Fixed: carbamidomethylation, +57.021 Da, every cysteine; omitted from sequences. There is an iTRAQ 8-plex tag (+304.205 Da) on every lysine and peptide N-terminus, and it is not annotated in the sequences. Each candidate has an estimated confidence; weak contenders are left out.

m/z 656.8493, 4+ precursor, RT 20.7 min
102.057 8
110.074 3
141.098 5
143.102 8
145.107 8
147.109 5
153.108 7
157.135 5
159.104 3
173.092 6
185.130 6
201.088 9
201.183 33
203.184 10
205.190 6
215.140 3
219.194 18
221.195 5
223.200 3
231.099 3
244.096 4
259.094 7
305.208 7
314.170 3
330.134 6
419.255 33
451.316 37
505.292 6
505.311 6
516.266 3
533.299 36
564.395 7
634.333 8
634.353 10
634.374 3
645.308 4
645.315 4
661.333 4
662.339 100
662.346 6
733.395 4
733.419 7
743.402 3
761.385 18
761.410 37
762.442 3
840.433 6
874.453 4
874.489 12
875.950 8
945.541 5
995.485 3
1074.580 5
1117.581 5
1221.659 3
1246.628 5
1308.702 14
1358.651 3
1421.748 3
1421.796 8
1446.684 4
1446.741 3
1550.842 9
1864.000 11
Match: NNEVLAEEISERDEGALK (confidence 99%)
PTMs: only the fixed ones; Calculated mass: 2623.3914 Da; Mass error: -8.9 ppm; Bonds covered: 13 of 17; Neutral mass: 2623.368 Da
Fragment assignments:
102.057 8 ?
110.074 3 ?
141.098 5 ?
143.102 8 ?
145.107 8 ?
147.109 5 ?
153.108 7 ?
157.135 5 ?
159.104 3 ?
173.092 6 int(AE-28)
185.130 6 ?
201.088 9 int(AE)
201.183 33 ?
203.184 10 ?
205.190 6 ?
215.140 3 ?
219.194 18 ?
221.195 5 ?
223.200 3 ?
231.099 3 int(EE-28)
244.096 4 ?
259.094 7 int(EE)
305.208 7 ?
314.170 3 int(LAE)
330.134 6 ?
419.255 33 b1
451.316 37 y1
505.292 6 ?
505.311 6 a2
516.266 3 b2-17
533.299 36 b2
564.395 7 y2
634.333 8 ?
634.353 10 a3
634.374 3 ?
645.308 4 ?
645.315 4 b3-17
661.333 4 ?
662.339 100 b3
662.346 6 ?
733.395 4 ?
733.419 7 ?
743.402 3 b4-18
761.385 18 ?
761.410 37 b4
762.442 3 ?
840.433 6 y12^2+
874.453 4 ?
874.489 12 b5
875.950 8 y13^2+
945.541 5 b6
995.485 3 b15^2+
1074.580 5 b7
1117.581 5 ?
1221.659 3 y8
1246.628 5 ?
1308.702 14 y9
1358.651 3 ?
1421.748 3 ?
1421.796 8 y10
1446.684 4 ?
1446.741 3 ?
1550.842 9 y11
1864.000 11 y14

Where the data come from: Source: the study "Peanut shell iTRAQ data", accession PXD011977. Organism(s): Arachis hypogaea. The digesting enzyme was trypsin. The instrument was TripleTOF 5600.